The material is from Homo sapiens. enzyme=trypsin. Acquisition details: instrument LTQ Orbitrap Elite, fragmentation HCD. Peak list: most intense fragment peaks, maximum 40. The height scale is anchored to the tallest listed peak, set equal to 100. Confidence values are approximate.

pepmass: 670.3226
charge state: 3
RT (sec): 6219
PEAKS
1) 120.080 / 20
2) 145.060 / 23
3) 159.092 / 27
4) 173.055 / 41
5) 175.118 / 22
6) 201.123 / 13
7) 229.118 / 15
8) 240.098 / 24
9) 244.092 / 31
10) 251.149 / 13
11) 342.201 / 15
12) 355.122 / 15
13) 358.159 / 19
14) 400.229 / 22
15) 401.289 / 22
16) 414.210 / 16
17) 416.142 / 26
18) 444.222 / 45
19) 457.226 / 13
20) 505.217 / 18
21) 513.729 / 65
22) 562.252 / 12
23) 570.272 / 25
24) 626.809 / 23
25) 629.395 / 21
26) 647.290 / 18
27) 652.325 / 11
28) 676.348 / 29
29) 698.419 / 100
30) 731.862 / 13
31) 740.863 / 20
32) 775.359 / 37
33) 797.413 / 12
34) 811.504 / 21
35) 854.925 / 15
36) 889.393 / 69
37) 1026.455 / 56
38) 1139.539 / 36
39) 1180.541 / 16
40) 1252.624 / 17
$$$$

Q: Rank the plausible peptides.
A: (carb)-EQDLEVILHNGAC(cam)SPGAR
Reliability: 0.90

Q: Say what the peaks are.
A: 175.118 y1, 400.229 y4, 647.290 y6, 775.359 y8, 889.393 y9, 1026.455 y10, 513.729 y10^2, 1139.539 y11, 570.272 y11^2, 1252.624 y12, 626.809 y12^2, 676.348 y13^2, 740.863 y14^2, 797.413 y15^2, 854.925 y16^2, 173.055 b1, 416.142 b3, 505.217 y10-NH3^2, 731.862 y14-H2O^2, 145.060 a1, 201.123 int DL-CO, 229.118 int DL, 244.092 int QD, 251.149 int LH, 342.201 int LEV, 358.159 int DLE, 457.226 int DLEV

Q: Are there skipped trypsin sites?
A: No.

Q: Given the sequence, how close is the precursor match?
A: Calculation gives m/z 670.3217, hence an error of +1.4 ppm.

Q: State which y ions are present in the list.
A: y1, y4, y6, y8, y9, y10, y11, y12, y13, y14, y15 and y16.

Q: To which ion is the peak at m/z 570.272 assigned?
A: The peak at m/z 570.272 comes from y11^2, that is, the last 11 residues (LHNGACSPGAR), charge 2+.